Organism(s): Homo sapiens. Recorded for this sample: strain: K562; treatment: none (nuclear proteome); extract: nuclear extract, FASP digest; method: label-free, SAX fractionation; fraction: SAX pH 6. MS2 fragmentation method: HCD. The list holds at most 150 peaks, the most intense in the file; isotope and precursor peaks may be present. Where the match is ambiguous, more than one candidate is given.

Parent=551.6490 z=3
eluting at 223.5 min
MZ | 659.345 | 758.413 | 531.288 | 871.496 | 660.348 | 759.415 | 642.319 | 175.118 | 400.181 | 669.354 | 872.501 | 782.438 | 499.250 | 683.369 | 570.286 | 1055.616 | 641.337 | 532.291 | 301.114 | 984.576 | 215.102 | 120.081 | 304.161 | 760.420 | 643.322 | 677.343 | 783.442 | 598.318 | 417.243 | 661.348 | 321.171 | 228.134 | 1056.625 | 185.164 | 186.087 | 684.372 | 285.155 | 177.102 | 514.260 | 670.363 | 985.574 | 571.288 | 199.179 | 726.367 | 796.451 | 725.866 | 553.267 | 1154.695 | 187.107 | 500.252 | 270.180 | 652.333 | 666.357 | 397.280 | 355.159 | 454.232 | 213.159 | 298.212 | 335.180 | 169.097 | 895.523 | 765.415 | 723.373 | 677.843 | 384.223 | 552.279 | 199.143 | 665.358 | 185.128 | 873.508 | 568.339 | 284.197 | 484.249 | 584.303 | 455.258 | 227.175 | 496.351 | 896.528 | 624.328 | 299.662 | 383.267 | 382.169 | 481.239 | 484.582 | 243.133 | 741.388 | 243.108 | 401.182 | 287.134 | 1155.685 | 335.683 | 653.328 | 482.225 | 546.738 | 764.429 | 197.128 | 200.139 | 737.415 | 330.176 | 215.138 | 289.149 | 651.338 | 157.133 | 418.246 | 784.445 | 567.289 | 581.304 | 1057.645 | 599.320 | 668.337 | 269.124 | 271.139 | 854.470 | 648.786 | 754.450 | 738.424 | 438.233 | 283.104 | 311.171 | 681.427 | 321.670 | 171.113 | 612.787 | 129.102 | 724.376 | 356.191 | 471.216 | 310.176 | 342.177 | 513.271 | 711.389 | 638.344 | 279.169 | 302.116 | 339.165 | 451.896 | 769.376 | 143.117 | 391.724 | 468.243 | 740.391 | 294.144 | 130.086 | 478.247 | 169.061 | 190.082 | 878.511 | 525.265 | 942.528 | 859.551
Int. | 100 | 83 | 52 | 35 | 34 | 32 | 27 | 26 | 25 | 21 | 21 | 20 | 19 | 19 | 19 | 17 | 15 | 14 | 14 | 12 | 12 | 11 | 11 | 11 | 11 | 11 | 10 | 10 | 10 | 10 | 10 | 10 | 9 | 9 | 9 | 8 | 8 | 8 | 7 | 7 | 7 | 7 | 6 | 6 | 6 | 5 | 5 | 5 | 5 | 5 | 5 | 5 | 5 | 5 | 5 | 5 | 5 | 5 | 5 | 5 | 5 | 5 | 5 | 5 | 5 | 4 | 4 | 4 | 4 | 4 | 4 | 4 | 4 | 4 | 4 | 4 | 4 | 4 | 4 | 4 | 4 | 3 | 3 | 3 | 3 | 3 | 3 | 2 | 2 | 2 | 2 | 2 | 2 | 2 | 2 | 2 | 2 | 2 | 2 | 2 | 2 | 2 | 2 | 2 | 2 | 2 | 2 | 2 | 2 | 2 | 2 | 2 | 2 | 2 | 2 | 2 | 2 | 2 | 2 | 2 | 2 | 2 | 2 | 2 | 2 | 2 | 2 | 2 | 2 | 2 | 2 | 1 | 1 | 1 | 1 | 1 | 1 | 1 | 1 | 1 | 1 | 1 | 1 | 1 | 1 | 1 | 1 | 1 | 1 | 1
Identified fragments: 175.12 is y1 +R, 304.16 is y2 +E, 417.24 is y3 +L, 531.29 is y4 +N, 659.35 is y5 +Q, 330.18 is y5++, 758.41 is y6 +V, 871.50 is y7 +L, 984.58 is y8 +L, 1055.62 is y9 +A, 1154.70 is y10 +V, 215.10 is b2 +VD, 400.18 is b4 +GQ, 499.25 is b5 +V, 598.32 is b6 +V, 669.35 is b7 +A, 782.44 is b8 +L, 895.52 is b9 +L, 287.13 is y2-NH3, 514.26 is y4-NH3, 641.34 is y5-H2O, 642.32 is y5-NH3, 321.17 is y5-H2O++, 741.39 is y6-NH3, 854.47 is y7-NH3, 382.17 is b4-H2O, 481.24 is b5-H2O, 482.23 is b5-NH3, 651.34 is b7-H2O, 652.33 is b7-NH3, 764.43 is b8-H2O, 765.42 is b8-NH3, 187.11 is a2, 143.12 is internal VA-CO, 157.13 is internal AL-CO, 171.11 is internal VA, 185.13 is internal AL, 185.16 is internal LV-CO, 186.09 is internal GQ, 199.14 is internal VV, 199.18 is internal LL-CO, 200.14 is internal QV-CO, 213.16 is internal LV, 215.14 is internal LE-CO, 227.18 is internal LL, 228.13 is internal QV, 243.11 is internal QN, 243.13 is internal LE, 270.18 is internal VVA, 284.20 is internal VAL, 285.16 is internal GQV, 298.21 is internal ALL, 301.11 is internal DGQ, 342.18 is internal VQN, 356.19 is internal QNL, 383.27 is internal VVAL, 384.22 is internal GQVV, 397.28 is internal VALL, 455.26 is internal LVQN, 302.12 is internal DGQ iso1, 321.67 is y5-H2O++ iso1, 401.18 is b4 iso1, 418.25 is y3 iso1, 500.25 is b5 iso1, 532.29 is y4 iso1, 599.32 is b6 iso1, 643.32 is y5-NH3 iso1, 660.35 is y5 iso1, 661.35 is y5 iso2, 670.36 is b7 iso1, 759.42 is y6 iso1, 760.42 is y6 iso2, 783.44 is b8 iso1, 784.45 is b8 iso2, 872.50 is y7 iso1, 873.51 is y7 iso2, 896.53 is b9 iso1, 985.57 is y8 iso1, 1056.63 is y9 iso1
What it could be:
- VDGQVVALLVQNLER: 99%
Modifications: none | Precursor mass error: -0.3 ppm | Explained intensity: 78% | Bonds covered: 12 of 14 | Protein match: Beta-catenin-like protein 1 (CTNNBL1, Q8WYA6) | Residues: 189-203